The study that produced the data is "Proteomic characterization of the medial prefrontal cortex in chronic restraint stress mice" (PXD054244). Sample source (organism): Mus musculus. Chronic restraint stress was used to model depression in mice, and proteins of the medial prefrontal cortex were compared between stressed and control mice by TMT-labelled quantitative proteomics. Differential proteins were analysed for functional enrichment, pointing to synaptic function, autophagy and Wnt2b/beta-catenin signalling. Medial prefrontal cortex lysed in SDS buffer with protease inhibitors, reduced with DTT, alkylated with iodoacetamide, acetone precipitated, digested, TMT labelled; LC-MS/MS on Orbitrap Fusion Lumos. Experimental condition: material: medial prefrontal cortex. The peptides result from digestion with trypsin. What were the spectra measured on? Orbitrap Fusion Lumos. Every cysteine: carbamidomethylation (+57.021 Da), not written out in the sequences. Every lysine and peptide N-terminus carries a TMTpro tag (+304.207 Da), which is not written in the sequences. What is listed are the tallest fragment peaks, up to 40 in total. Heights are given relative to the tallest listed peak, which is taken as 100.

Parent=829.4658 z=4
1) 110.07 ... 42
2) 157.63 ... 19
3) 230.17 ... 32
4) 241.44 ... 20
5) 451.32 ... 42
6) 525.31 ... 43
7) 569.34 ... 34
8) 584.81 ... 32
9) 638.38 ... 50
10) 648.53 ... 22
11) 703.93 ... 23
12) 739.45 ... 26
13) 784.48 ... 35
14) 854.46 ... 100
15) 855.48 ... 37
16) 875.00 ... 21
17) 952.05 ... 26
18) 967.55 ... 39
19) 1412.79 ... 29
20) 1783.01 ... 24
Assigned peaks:
  854.46 b5
  638.38 b3
  525.31 b2
  110.07 immonium H
  451.32 y1
  967.55 b6
  784.48 y9++
  952.05 y12++
Hits: {"GYLTDLNSMIPTHGGDINDIKK": 0.90}
Chemical formula: C128[13C]21H243N31[15N]6O44S; Intensity explained: 54%; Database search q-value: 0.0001; Residues the ladder does not order: G1-Y2, T4-D5, N7-I10, P11-H13, G14-K21